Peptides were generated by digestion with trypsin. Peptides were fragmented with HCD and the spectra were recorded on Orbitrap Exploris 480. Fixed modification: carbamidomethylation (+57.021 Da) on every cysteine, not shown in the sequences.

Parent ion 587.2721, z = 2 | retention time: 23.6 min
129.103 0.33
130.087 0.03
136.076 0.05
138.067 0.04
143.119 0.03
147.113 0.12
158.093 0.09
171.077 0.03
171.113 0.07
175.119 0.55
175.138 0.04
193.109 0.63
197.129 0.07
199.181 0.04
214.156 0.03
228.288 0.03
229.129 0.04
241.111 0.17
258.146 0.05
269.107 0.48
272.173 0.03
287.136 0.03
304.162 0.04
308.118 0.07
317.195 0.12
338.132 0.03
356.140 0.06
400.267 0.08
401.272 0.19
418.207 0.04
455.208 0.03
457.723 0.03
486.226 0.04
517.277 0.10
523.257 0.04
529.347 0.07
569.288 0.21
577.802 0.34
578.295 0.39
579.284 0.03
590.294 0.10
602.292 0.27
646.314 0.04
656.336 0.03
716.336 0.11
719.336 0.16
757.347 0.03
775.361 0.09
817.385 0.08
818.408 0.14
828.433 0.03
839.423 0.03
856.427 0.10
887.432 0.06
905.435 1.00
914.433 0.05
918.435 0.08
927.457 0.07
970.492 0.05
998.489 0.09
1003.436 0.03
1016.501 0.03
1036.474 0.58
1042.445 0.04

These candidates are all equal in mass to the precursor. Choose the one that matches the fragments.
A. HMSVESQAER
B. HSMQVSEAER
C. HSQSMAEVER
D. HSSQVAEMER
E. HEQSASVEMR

Answer: A
The counts of b and y ions that match are 10 for A, 5 for B, 3 for C, 3 for D and 2 for E.

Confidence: 99%
Peaks accounted for: 158.093 -> y1-NH3, 175.119 -> y1, 241.111 -> a2, 269.107 -> b2, 287.136 -> y2-NH3, 304.162 -> y2, 338.132 -> b3-H2O, 356.140 -> b3, 455.208 -> b4, 486.226 -> y4-NH3, 590.294 -> y5, 719.336 -> y6, 818.408 -> y7, 887.432 -> y8-H2O, 905.435 -> y8, 1036.474 -> y9